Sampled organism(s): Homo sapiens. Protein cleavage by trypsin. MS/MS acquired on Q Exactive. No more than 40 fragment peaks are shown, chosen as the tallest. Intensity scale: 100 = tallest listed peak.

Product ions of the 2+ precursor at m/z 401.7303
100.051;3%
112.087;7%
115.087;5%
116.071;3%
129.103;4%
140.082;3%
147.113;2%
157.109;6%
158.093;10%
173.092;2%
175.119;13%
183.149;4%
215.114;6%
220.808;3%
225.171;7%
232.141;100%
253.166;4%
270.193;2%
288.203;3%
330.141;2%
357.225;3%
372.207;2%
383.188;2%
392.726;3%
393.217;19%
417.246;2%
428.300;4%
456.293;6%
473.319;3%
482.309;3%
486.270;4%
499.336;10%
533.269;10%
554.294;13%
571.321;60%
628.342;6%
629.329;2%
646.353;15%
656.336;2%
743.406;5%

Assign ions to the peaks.
- 175.12: y1
- 232.14: y2
- 533.27: y5
- 646.35: y6
- 270.19: b2
- 357.23: b3
- 456.29: b4
- 571.32: b5
- 628.34: b6
- 157.11: y1-H2O
- 158.09: y1-NH3
- 215.11: y2-NH3
- 330.14: y3-NH3
- 629.33: y6-NH3
- 253.17: b2-NH3
- 554.29: b5-NH3
- 428.30: a4
- 392.73: prec-H2O^2
- 393.22: prec-NH3^2
- 112.09: imm. R-NH3

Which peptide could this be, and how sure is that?
RLSVDGR
Reliability: very strong, 99%
Next best: none in contention

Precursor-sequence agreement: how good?
Theoretical m/z = 401.7301, thus error = +0.4 ppm.

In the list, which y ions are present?
y1, y2, y5 and y6.

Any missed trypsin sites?
1: after R1.